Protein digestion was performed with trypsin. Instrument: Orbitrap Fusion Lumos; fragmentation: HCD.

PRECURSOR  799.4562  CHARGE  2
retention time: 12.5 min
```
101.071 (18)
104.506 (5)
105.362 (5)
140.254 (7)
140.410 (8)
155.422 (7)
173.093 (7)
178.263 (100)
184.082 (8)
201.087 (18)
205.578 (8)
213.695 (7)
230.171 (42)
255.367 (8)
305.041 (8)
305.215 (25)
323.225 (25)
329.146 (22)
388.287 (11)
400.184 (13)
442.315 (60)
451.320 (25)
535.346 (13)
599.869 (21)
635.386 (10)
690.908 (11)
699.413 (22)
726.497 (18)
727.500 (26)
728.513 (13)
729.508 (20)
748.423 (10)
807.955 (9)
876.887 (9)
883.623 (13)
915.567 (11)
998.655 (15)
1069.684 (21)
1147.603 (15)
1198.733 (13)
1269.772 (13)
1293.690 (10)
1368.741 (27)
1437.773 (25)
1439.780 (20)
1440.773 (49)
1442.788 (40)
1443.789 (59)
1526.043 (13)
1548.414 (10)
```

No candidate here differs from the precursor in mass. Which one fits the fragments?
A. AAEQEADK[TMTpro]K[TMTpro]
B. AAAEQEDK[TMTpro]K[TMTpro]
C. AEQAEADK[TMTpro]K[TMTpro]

It is C, AEQAEADK[TMTpro]K[TMTpro]. For the b and y ions, the match counts are 9 for A, 4 for B and 14 for C.

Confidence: 99%
Assigned peaks: 101.071: imm Q, 173.093: a_2, 201.087: b_2, 305.215: tag ion, 329.146: b_3, 400.184: b_4, 451.320: y_1, 535.346: y_4(2+), 599.869: y_5(2+), 635.386: y_6(2+), 690.908: y_7-NH3(2+), 699.413: y_7(2+), 883.623: y_2, 998.655: y_3, 1069.684: y_4, 1147.603: b_8, 1198.733: y_5, 1269.772: y_6